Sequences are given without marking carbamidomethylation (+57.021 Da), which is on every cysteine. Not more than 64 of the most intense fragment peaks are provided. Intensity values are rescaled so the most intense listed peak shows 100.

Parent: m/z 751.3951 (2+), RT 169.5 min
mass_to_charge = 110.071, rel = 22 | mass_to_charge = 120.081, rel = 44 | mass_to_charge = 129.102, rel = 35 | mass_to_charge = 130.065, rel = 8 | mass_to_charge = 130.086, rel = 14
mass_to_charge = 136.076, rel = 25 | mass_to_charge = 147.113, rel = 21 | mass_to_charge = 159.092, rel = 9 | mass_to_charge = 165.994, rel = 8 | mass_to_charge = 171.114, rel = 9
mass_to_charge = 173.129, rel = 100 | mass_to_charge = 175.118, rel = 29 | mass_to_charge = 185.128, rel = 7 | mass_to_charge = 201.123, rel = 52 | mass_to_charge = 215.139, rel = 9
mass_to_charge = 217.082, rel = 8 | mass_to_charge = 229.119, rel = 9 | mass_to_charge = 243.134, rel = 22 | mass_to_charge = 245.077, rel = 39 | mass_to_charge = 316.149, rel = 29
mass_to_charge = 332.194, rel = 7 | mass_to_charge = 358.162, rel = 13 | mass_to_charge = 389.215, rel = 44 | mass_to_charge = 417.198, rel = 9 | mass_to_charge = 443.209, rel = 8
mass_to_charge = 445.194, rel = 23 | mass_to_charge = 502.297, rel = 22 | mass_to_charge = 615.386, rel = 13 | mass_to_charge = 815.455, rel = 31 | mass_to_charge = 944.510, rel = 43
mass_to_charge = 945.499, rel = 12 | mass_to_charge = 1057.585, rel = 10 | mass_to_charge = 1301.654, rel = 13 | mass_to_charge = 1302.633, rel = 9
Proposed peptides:
1) SLDEIEAELLGGQK (0.99)
Formula: C64H108N16O25
Mass error: +5.7 ppm
Intensity explained: 76%
Bond coverage: 10 of 13
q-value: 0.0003
Order not fixed by the main ion series: S1-L2, A7-E8, G12-Q13
Ions assigned:
129.102 y1-H2O
130.086 y1-NH3
147.113 y1
171.114 internal LG
173.129 a2
201.123 b2
215.139 internal EI-CO
217.082 internal DE-CO
229.119 internal LD
243.134 internal EI
245.077 internal DE
316.149 b3
332.194 y3
358.162 internal LDE
389.215 y4
417.198 a4
445.194 b4
502.297 y5
615.386 y6
815.455 y8
944.510 y9
1057.585 y10
1301.654 y12

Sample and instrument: Recorded for this sample: organism: marine phytoplankton community (marine metagenome); material: seawater particulate biomass on GFF filter; setting: coastal Antarctic surface ocean, shipboard incubation. The digest was prepared with trypsin. Instrument used: Orbitrap Fusion.